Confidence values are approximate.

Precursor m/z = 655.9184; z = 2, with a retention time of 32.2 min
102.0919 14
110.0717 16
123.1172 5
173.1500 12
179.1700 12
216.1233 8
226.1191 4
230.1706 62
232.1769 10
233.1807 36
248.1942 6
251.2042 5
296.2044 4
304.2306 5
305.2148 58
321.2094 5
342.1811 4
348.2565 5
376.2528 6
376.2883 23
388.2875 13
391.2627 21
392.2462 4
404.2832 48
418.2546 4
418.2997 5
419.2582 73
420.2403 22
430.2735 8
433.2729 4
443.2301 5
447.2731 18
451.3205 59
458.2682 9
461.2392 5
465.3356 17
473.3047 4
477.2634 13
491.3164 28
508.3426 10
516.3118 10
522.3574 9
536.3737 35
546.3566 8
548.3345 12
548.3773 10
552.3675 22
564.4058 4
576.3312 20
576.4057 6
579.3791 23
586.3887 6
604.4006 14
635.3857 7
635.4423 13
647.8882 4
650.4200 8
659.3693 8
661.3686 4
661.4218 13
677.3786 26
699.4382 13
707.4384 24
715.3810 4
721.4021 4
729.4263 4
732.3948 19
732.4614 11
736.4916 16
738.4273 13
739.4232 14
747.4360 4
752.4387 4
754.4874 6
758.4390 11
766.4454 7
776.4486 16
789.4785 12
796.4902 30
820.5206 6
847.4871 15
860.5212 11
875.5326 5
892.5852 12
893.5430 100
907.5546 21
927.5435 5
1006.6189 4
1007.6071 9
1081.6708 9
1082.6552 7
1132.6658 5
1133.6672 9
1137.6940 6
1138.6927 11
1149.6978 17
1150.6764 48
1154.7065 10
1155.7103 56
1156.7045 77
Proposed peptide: [TMTpro]-VSLGAGAK[TMTpro], secure, 99%
Molecular formula: C46[13C]14H105N11[15N]4O16
Monoisotopic mass: 1309.8215 Da
Bond coverage: 7 of 7
From protein: Nucleophosmin (NPM1, P06748)
Location: 47-54
Taxon: Homo sapiens
Neutral mass: 1309.822 Da
Specificity: one end was not made by the enzyme
Stretches of unproven order: none
Interpreted peaks:
| m/z | ion |
|---|---|
| 305.2148 | tag ion |
| 376.2883 | a1+ |
| 404.2832 | b1+ |
| 451.3205 | y1+ |
| 473.3047 | b2-H2O+ |
| 491.3164 | b2+ |
| 522.3574 | y2+ |
| 576.4057 | a3+ |
| 579.3791 | y3+ |
| 586.3887 | b3-H2O+ |
| 604.4006 | b3+ |
| 650.4200 | y4+ |
| 661.4218 | b4+ |
| 707.4384 | y5+ |
| 732.4614 | b5+ |
| 789.4785 | b6+ |
| 820.5206 | y6+ |
| 860.5212 | b7+ |
| 907.5546 | y7+ |

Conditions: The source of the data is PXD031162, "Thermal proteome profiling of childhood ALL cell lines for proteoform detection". The sample comes from Homo sapiens. Cells heated 3 min at 8 temperatures (41–63 °C), freeze-thaw lysis, soluble fraction digested with Lys-C/trypsin, TMTpro 16-plex labeled (two cell lines per set), HiRIEF fractionation (pI 3-10), nanoLC C18 on Q Exactive HF, DDA top5 HCD. Sample conditions: material: cells; health: childhood B cell precursor acute lymphoblastic leukemia; extract: soluble protein after heat treatment; fraction: 57. Digest: trypsin. The instrument in this experiment was Q Exactive HF; ions were fragmented by HCD.